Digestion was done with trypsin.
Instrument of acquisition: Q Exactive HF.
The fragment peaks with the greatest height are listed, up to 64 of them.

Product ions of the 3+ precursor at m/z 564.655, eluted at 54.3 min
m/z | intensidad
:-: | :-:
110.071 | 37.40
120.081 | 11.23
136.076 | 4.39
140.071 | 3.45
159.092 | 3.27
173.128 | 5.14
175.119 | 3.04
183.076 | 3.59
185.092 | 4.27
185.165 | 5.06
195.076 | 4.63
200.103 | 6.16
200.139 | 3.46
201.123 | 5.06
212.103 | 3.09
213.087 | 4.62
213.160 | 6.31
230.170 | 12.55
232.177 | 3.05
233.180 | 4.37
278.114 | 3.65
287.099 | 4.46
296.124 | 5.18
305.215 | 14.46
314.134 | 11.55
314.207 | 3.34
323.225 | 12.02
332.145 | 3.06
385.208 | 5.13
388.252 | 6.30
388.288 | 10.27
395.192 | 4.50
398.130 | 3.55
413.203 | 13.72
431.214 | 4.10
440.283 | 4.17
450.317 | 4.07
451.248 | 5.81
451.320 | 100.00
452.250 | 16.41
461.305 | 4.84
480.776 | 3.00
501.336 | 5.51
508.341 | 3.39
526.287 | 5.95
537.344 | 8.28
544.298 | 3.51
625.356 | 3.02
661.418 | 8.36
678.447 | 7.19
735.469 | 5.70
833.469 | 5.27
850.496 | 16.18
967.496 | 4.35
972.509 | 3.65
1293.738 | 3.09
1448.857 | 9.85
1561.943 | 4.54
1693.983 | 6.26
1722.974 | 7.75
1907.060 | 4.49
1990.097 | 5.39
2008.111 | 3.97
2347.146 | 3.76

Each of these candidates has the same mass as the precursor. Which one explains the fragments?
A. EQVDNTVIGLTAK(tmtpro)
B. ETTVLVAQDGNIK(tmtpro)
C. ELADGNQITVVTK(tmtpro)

B.

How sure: secure, 99%
Identified fragments: b2-H2O at 213.087, internal-DGN at 287.099, tag ion at 305.215, b3-H2O at 314.134, internal-TVL at 314.207, b3 at 332.145, b4-H2O at 413.203, b4 at 431.214, y1 at 451.320, y6-H2O 2+ at 480.776, b5-H2O at 526.287, b5 at 544.298, b6-H2O at 625.356, y3-NH3 at 661.418, y3 at 678.447, y4 at 735.469, y5-NH3 at 833.469, y5 at 850.496